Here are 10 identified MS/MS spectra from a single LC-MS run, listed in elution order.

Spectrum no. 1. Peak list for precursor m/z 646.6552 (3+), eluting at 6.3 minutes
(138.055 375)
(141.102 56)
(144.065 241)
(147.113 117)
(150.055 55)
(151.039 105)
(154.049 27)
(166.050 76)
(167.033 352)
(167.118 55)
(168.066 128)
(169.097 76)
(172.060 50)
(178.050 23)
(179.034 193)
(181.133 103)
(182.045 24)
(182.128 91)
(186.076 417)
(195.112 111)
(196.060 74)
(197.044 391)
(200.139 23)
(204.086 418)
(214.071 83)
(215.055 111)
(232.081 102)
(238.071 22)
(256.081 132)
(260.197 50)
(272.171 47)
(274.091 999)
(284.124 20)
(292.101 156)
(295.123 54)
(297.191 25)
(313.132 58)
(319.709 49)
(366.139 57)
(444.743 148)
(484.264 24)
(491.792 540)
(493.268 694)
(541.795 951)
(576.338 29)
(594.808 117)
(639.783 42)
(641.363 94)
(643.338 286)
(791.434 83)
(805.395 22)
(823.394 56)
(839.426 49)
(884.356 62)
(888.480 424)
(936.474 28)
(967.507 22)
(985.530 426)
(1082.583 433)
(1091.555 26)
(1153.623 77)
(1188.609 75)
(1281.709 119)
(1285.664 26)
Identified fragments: HexNAc fragment oxonium 138.055, internal AP-28 141.102, HexNAc fragment oxonium 144.065, y1 147.113, internal PP-28 167.118, HexNAc-2H2O oxonium 168.066, internal AP 169.097, b2-18 182.128, HexNAc-H2O oxonium 186.076, internal PP 195.112, b2 200.139, HexNAc oxonium 204.086, y2 260.197, NeuAc-H2O oxonium 274.091, NeuAc oxonium 292.101, b3 297.191, HexHexNAc oxonium 366.139, y9^2 444.743, y10-18^2 484.264, y10^2 493.268, y11^2 541.795, y5 576.338, Y0^2 641.363, y8 791.434, y9 888.480, y10 985.530, y11 1082.583, y12 1153.623, Y0 1281.709
Putative peptide: KAPPPSGASQTIK with O-linked sugar of composition HexNAc1Hex1NeuAc1 (+656.228 Da); the site is not settled
Reliability: 0.90
Observed mass: 1936.944 Da

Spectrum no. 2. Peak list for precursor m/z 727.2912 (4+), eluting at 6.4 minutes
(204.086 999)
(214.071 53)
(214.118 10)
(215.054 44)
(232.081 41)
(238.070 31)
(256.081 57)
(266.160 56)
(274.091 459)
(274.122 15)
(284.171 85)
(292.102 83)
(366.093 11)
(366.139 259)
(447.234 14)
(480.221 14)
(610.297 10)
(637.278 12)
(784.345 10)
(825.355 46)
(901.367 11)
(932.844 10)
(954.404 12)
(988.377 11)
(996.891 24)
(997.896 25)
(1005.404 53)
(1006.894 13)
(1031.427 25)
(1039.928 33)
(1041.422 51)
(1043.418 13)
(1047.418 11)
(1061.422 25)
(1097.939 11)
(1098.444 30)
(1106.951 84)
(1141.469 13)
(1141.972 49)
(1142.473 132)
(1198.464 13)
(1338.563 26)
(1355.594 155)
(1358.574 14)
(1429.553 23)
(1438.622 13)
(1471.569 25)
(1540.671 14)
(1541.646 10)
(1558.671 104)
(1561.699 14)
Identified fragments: HexNAc oxonium 204.086, b2 214.118, NeuAc-H2O oxonium 274.091, NeuAc oxonium 292.102, HexHexNAc oxonium 366.139, y5 637.278, y7 825.355, y8 954.404, y9 1041.422, Y4^2 1043.418, y10 1142.473, Y0 1355.594, Y1 1558.671
Putative peptide: N[+1548.5448]VTSESTC[+57.0215]C[+57.0215]VAK isolated at M+2
Reliability: 0.90
Modified residues: an N-glycan of composition HexNAc3Hex4NeuAc1 on N1, carbamidomethylation on C8 and carbamidomethylation on C9
Monoisotopic mass: 2903.1305 Da
Bond coverage: 5 of 11
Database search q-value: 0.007
Observed mass: 2905.136 Da (M+2 peak)

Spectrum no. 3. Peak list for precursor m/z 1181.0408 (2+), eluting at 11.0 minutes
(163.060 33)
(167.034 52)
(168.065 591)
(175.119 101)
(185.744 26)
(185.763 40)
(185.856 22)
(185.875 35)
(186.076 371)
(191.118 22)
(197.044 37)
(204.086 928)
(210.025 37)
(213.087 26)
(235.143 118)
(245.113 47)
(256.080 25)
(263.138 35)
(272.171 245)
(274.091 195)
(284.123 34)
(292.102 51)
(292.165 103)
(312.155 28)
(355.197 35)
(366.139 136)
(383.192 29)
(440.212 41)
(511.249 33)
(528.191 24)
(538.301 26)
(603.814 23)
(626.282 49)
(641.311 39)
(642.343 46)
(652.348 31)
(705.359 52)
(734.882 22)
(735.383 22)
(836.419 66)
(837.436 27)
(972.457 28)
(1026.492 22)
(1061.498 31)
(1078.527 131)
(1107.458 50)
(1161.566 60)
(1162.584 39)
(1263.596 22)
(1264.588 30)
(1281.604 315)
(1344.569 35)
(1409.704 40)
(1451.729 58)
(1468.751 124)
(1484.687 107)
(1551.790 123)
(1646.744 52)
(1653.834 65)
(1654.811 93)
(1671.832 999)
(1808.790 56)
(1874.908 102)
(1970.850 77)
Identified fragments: HexNAc-2H2O oxonium 168.065, y1 175.119, HexNAc-H2O oxonium 186.076, HexNAc oxonium 204.086, a2 235.143, b2 263.138, internal YK 292.165, HexHexNAc oxonium 366.139, Hex2HexNAc oxonium 528.191, y4 538.301, y11^2 603.814, Y0^2 734.882, Y0^2 M+1 735.383, Y1^2 836.419, y10-17 1061.498, y10 1078.527, Y0 1468.751, Y1 1671.832, Y2 1874.908
Putative peptide: VYKPSAGNNSLYR with an N-glycan of about 892 Da, composition not settled
Reliability: 0.90
Observed mass: 2360.067 Da

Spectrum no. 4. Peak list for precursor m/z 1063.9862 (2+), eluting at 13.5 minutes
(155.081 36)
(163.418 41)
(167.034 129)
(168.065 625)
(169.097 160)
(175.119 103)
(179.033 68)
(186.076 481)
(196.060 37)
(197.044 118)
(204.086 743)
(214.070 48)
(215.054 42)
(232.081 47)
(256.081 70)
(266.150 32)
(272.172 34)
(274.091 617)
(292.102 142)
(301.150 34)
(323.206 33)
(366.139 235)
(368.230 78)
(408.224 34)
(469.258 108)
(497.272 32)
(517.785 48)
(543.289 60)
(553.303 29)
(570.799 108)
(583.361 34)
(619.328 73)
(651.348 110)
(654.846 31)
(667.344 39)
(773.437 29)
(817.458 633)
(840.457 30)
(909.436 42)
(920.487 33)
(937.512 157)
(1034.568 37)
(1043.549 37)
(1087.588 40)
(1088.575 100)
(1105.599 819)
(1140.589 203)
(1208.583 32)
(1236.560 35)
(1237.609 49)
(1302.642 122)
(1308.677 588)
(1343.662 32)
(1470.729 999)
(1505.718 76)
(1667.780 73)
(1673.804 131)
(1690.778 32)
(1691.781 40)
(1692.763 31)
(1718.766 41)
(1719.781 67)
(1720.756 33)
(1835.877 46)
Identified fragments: HexNAc-2H2O oxonium 168.065, b2 169.097, y1 175.119, HexNAc-H2O oxonium 186.076, HexNAc oxonium 204.086, b3 266.150, NeuAc-H2O oxonium 274.091, NeuAc oxonium 292.102, HexHexNAc oxonium 366.139, y9^2 469.258, y10^2 517.785, y5 543.289, Y0^2 553.303, Y1^2 654.846, y8 840.457, y9-17 920.487, y9 937.512, y10 1034.568, Y0 1105.599, Y1 1308.677
Putative peptide: APPPSLPSPSR with O-linked sugar of composition HexNAc2Hex2NeuAc1 (+1021.360 Da); the site is not settled
Reliability: 0.90
Observed mass: 2125.958 Da

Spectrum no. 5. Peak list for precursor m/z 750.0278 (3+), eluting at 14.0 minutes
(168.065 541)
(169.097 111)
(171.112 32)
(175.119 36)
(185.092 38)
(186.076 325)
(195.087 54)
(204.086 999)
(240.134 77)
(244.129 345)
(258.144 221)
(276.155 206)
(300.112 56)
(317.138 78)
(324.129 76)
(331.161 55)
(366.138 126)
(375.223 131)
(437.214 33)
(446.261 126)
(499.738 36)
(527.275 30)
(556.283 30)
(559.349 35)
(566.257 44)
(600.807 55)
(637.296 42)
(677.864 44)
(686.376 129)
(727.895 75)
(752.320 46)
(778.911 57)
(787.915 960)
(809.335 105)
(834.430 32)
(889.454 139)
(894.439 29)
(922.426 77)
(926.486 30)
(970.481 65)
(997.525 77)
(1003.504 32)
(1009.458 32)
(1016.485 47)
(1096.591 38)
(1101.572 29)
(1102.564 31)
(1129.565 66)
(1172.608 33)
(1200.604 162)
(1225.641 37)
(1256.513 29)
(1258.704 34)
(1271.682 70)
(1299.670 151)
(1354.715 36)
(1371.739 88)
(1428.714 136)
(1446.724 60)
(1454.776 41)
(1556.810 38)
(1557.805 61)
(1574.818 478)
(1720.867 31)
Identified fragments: HexNAc-2H2O oxonium 168.065, internal AV 171.112, HexNAc-H2O oxonium 186.076, HexNAc oxonium 204.086, y2-18 258.144, y2 276.155, b2-17 300.112, b2 317.138, HexHexNAc oxonium 366.138, y3 375.223, y4 446.261, b4 527.275, y5 559.349, Y0^2 686.376, Y1^2 787.915, Y2^2 889.454, b8 926.486, Y3^2 970.481, b9 997.525, b10 1096.591, b11 1225.641, Y0 1371.739, Y1 1574.818, Y1+Fuc 1720.867
Putative peptide: C[+57.0215]RPIN[+876.3223]ATLAVEK
Reliability: 0.90
Modified residues: carbamidomethylation on C1 and an N-glycan of composition HexNAc2Hex2Fuc1 on N5
Monoisotopic mass: 2247.0563 Da
Mass error: +2.3 ppm
Bond coverage: 7 of 11
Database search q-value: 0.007
Observed mass: 2247.062 Da

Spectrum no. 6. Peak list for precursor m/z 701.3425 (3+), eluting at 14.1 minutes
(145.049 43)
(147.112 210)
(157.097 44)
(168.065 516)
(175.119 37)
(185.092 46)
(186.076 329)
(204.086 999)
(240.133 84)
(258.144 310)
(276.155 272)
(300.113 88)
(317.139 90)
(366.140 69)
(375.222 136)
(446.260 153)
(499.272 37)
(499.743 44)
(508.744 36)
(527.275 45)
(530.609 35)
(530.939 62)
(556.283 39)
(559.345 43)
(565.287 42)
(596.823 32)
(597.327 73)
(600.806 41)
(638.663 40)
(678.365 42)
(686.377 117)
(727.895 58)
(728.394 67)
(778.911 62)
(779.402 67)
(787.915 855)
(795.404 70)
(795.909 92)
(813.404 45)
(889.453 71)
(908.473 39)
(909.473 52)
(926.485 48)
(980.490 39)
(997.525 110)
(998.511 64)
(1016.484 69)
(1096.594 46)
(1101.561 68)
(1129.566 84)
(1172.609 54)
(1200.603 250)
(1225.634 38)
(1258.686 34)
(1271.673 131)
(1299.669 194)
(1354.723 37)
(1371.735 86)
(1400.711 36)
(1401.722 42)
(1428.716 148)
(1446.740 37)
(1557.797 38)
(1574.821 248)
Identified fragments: y1 147.112, HexNAc-2H2O oxonium 168.065, HexNAc-H2O oxonium 186.076, HexNAc oxonium 204.086, y2-18 258.144, y2 276.155, b2-17 300.113, b2 317.139, HexHexNAc oxonium 366.140, y3 375.222, y4 446.260, b4 527.275, y5 559.345, Y0^2 686.377, Y1^2 787.915, b7 813.404, Y2^2 889.453, b8-18 908.473, b8 926.485, b9-17 980.490, b9 997.525, b10 1096.594, b11 1225.634, Y0 1371.735, Y1 1574.821
Putative peptide: C[+57.0215]RPIN[+730.2644]ATLAVEK
Reliability: 0.90
Modified residues: carbamidomethylation on C1 and an N-glycan of composition HexNAc2Hex2 on N5
Monoisotopic mass: 2100.9984 Da
Mass error: +3.4 ppm
Bond coverage: 7 of 11
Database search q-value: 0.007
Observed mass: 2101.006 Da

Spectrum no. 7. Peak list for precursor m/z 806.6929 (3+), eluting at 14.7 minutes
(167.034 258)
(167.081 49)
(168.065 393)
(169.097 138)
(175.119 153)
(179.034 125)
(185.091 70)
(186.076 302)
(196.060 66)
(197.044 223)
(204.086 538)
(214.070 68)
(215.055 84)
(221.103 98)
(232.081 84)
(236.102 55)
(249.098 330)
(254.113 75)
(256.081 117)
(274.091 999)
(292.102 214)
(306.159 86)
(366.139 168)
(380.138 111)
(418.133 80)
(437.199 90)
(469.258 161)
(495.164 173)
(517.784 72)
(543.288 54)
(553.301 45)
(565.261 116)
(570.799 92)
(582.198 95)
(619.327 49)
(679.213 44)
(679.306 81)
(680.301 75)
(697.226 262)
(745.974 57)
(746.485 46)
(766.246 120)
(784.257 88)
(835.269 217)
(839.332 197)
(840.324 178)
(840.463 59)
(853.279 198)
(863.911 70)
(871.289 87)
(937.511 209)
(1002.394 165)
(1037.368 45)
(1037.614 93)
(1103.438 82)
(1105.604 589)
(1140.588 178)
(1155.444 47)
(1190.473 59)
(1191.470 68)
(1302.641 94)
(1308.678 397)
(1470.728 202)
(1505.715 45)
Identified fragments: internal PS-18 167.081, HexNAc-2H2O oxonium 168.065, b2 169.097, y1 175.119, internal PS 185.091, HexNAc-H2O oxonium 186.076, HexNAc oxonium 204.086, NeuAc-H2O oxonium 274.091, NeuAc oxonium 292.102, HexHexNAc oxonium 366.139, y9^2 469.258, y10^2 517.784, y5 543.288, Y0^2 553.301, y8 840.463, y9 937.511, Y0 1105.604, Y1 1308.678
Putative peptide: APPPSLPSPSR + O-linked sugar of composition HexNAc2Hex2NeuAc2 (+1312.455 Da) (site open)
Reliability: 0.90
Observed mass: 2417.057 Da

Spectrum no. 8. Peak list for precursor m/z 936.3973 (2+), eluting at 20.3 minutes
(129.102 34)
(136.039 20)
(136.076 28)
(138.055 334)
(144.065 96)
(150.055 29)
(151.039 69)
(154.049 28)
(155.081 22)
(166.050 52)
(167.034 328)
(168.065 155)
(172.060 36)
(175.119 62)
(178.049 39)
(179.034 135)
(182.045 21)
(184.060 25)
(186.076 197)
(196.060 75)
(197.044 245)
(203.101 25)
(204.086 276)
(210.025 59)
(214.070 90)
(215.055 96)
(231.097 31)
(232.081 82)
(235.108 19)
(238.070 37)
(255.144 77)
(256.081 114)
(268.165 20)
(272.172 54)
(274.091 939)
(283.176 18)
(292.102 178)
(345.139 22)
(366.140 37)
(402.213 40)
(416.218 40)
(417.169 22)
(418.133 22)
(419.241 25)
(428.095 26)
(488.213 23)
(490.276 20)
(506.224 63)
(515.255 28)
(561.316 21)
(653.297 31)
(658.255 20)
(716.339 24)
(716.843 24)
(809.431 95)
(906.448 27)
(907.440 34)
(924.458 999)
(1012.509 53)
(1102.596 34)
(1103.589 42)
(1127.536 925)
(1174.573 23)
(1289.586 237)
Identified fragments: HexNAc fragment oxonium 138.055, HexNAc fragment oxonium 144.065, HexNAc-2H2O oxonium 168.065, y1 175.119, HexNAc-H2O oxonium 186.076, HexNAc oxonium 204.086, a2 235.108, y2-17 255.144, y2 272.172, NeuAc-H2O oxonium 274.091, NeuAc oxonium 292.102, HexHexNAc oxonium 366.140, y3-17 402.213, y3 419.241, b5-18 488.213, y4 490.276, b5 506.224, y5 561.316, b6 653.297, y7 809.431, Y0 924.458, Y1 1127.536
Putative peptide: DFT[+947.3230]AAFPR
Reliability: 0.90
Modified residues: O-linked sugar of composition HexNAc1Hex1NeuAc2 on T3
Monoisotopic mass: 1870.7731 Da
Mass error: +3.7 ppm
Bond coverage: 6 of 7
Observed mass: 1870.780 Da

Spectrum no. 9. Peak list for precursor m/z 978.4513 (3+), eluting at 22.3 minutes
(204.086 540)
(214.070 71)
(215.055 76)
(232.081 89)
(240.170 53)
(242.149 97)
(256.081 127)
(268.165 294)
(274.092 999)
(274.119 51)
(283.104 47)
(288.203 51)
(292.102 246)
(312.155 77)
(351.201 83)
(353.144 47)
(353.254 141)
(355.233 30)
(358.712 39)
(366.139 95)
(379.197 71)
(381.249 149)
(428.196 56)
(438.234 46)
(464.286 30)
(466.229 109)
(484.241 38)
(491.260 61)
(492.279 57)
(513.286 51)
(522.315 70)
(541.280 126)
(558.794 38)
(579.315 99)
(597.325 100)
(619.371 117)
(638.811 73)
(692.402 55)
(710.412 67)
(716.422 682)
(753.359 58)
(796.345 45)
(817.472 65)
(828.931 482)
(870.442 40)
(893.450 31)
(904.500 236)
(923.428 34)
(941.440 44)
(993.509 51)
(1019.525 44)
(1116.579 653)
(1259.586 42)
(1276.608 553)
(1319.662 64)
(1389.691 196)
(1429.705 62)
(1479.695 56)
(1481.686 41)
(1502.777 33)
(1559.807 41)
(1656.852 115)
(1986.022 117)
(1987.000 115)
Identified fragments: HexNAc oxonium 204.086, internal PGL 268.165, NeuAc-H2O oxonium 274.092, y2 288.203, NeuAc oxonium 292.102, b3-18 312.155, y6^2 358.712, HexHexNAc oxonium 366.139, internal PGLI 381.249, b5-18 466.229, b5 484.241, y4 522.315, internal PGLIC[+57.0215] 541.280, y10^2 558.794, b6-18 579.315, b6 597.325, y5 619.371, y11^2 638.811, b7-18 692.402, b7 710.412, y6 716.422, y7 817.472, y15^2 828.931, b8 870.442, y16^2 893.450, y8 904.500, Y0^2 993.509, y9 1019.525, y10 1116.579, y11-17 1259.586, y11 1276.608, y12 1389.691, y13 1502.777, y14 1559.807, y15 1656.852, Y0 1986.022
Putative peptide: LSEPGLIC[+57.0215]PDSTPPPHLR with O-linked sugar of composition HexNAc1Hex1NeuAc2 (+947.323 Da) (unlocalised)
Reliability: 0.90
Observed mass: 2932.332 Da

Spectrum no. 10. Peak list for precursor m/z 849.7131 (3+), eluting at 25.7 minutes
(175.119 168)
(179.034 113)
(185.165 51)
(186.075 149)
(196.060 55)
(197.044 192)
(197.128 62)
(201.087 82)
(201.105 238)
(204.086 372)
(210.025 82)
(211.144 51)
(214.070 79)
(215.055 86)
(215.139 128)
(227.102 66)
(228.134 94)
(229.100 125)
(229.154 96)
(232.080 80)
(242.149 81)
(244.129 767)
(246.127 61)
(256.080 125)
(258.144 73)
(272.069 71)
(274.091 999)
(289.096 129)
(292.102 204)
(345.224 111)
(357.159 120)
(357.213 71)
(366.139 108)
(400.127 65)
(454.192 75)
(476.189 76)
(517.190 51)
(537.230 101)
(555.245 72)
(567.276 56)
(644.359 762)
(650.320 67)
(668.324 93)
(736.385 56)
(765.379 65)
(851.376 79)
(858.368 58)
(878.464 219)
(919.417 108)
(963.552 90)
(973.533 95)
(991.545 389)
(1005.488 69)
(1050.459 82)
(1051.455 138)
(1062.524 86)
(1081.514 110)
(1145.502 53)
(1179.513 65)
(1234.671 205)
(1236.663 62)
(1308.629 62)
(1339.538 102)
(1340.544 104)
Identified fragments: HexNAc-H2O oxonium 186.075, HexNAc oxonium 204.086, b2 211.144, y2-17 227.102, y2 244.129, NeuAc-H2O oxonium 274.091, NeuAc oxonium 292.102, y3 357.213, HexHexNAc oxonium 366.139, internal PGPSD 454.192, b6 567.276, b7-18 650.320, b7 668.324, b8 765.379, b9 878.464, a10 963.552, b10-18 973.533, b10 991.545, Y0 1234.671
Putative peptide: LPGPSDTPILPQ with O-linked sugar of composition HexNAc2Hex2NeuAc2 (+1312.455 Da); the site is not settled
Reliability: 0.90
Observed mass: 2546.117 Da

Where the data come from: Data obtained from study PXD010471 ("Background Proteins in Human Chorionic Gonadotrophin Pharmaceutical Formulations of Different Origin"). Species sampled: Homo sapiens. The study surveys proteins other than human chorionic gonadotrophin in commercial hCG pharmaceutical formulations. Several batches of urine-derived products and one recombinant product were digested and analysed by shotgun proteomics to identify contaminating urinary proteins. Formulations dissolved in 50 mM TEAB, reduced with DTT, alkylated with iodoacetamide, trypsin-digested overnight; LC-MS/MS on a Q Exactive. The digestion used trypsin. The fragmentation method was HCD, and the measurements were made on Q Exactive.